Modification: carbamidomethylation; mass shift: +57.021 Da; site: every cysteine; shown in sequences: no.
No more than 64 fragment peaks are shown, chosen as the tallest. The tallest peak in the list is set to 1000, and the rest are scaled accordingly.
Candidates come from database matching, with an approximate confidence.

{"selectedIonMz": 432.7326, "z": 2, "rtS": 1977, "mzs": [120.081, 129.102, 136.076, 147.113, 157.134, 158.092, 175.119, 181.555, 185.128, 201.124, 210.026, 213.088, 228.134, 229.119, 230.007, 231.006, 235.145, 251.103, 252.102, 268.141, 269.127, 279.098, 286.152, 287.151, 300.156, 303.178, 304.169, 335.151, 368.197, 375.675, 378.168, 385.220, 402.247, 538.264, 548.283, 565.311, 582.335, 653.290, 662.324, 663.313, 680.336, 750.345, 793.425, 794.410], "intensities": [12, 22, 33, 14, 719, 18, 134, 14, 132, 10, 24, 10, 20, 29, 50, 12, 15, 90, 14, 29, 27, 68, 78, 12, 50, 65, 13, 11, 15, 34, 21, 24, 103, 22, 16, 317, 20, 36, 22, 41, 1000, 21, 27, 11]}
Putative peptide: AIDYVQR (secure)
Modifications: none | Calculated mass: 863.4501 Da | Error: +0.6 ppm | Matched intensity: 87% | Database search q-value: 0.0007 | Protein's organism: Homo sapiens
Peaks accounted for: y1+ +R 175.119, y2+ +Q 303.178, y3+ +V 402.247, y4+ +Y 565.311, y5+ +D 680.336, y6+ +I 793.425, b2+ +AI 185.128, b3+ +D 300.156, y1-NH3+ 158.092, y2-NH3+ 286.152, y3-NH3+ 385.220, y4-NH3+ 548.283, y5-H2O+ 662.324, y5-NH3+ 663.313, a2+ 157.134, int ID-CO 201.124, int VQ 228.134, int ID 229.119, int DY-CO 251.103, int DY 279.098, int DYV 378.168, immonium Y 136.076

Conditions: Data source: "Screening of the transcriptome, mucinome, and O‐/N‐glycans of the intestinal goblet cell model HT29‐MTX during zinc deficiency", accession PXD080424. Sample origin: Homo sapiens. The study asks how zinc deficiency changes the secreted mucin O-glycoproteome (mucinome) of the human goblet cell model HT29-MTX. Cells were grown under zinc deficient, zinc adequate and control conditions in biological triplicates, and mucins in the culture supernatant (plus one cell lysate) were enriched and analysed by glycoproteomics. The peptides come from proteins digested with trypsin. Setup: Orbitrap Eclipse, HCD.